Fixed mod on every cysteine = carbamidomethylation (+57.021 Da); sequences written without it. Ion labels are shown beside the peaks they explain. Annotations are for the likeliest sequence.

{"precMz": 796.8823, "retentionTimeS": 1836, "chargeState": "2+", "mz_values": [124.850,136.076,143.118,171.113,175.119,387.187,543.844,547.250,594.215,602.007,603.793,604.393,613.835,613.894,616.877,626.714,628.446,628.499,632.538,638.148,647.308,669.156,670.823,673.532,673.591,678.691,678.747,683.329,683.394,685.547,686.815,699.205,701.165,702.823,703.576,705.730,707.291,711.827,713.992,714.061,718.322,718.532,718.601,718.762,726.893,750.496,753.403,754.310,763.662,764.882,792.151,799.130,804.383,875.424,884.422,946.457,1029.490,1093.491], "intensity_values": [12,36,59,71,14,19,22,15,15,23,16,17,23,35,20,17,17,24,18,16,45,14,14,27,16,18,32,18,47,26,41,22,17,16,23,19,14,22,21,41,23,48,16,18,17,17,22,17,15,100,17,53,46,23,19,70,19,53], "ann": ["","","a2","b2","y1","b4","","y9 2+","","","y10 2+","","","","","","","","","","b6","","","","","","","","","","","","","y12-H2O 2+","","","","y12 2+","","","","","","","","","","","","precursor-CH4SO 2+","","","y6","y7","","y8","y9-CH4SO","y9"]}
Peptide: AVESLM[Oxidation]AANEEKER
Posterior probability: 0.99
Alternatives: none found
Modified residues: oxidation on M6
Elemental formula: C64H109N19O26S
Calculated mass: 1591.7512 Da
Mass error: -0.7 ppm
Explained intensity: 37%
Organism: Mus musculus
Observed mass: 1591.750 Da
Order not fixed by the main ion series: A1-V2, E3-S4, N9-E13

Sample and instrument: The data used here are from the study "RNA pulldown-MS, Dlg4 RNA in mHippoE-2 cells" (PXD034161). Organism(s): Mus musculus. The study seeks RNA-binding proteins that prefer m6A-modified RNA, using a biotinylated RNA bait from a known m6A site in the Dlg4 (PSD-95) mRNA 3'-UTR. Lysates of a mouse hippocampal cell line were pulled down with m6A-RNA, unmodified A-RNA or no RNA, and the eluates were compared by proteomics. Sample details: strain: mHippoE-2; material: hippocampal cell line lysate; extract: RNA pulldown, streptavidin-agarose, biotin elution. Protease: trypsin. Measurements were performed with Q Exactive HF as the instrument.